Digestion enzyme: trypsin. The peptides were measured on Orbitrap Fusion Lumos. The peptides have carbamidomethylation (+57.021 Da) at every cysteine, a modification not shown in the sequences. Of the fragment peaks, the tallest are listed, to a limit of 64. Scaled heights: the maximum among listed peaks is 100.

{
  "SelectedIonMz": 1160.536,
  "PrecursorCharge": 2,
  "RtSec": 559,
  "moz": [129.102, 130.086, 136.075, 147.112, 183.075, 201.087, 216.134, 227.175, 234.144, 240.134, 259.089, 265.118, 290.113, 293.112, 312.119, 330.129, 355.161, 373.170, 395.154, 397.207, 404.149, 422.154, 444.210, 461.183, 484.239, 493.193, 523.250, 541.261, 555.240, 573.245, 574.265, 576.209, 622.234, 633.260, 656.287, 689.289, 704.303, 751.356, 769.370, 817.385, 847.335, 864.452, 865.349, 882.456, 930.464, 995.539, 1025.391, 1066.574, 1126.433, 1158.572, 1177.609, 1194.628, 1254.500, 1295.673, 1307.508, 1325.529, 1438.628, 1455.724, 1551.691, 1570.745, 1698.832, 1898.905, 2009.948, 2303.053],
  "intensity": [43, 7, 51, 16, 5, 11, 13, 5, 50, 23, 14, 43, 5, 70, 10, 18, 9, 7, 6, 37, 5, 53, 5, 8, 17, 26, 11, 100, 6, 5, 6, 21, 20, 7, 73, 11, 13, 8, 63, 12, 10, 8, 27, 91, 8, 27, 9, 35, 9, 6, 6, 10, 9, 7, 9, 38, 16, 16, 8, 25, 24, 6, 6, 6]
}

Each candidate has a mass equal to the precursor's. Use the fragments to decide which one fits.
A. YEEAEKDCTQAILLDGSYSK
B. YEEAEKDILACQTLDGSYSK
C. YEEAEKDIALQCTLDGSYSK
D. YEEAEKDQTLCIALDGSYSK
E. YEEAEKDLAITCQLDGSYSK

A
Matched b and y fragment ions: 26 for A, 17 for B, 17 for C, 17 for D and 17 for E.

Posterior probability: 99%
Ions assigned: 129.102 y_1-H2O | 130.086 y_1-NH3 | 136.075 immonium Y | 147.112 y_1 | 183.075 internal EA-H2O | 201.087 internal EA | 216.134 y_2-H2O | 227.175 internal IL | 234.144 y_2 | 265.118 a_2 | 293.112 b_2 | 312.119 internal EEA-H2O | 330.129 internal EEA | 355.161 internal EKD-H2O | 373.170 internal EKD | 395.154 internal GSYS | 397.207 y_3 | 422.154 b_3 | 444.210 internal AEKD | 461.183 internal CTQA | 484.239 y_4 | 493.193 b_4 | 523.250 y_5-H2O | 541.261 y_5 | 622.234 b_5 | 656.287 y_6 | 751.356 y_7-H2O | 769.370 y_7 | 864.452 y_8-H2O | 865.349 b_7 | 882.456 y_8 | 995.539 y_9 | 1025.391 b_8 | 1066.574 y_10 | 1126.433 b_9 | 1177.609 y_11-NH3 | 1194.628 y_11 | 1254.500 b_10 | 1295.673 y_12 | 1307.508 b_11-H2O | 1325.529 b_11 | 1455.724 y_13 | 1551.691 b_13 | 1570.745 y_14 | 1698.832 y_15 | 1898.905 y_17 | 2009.948 y_18-H2O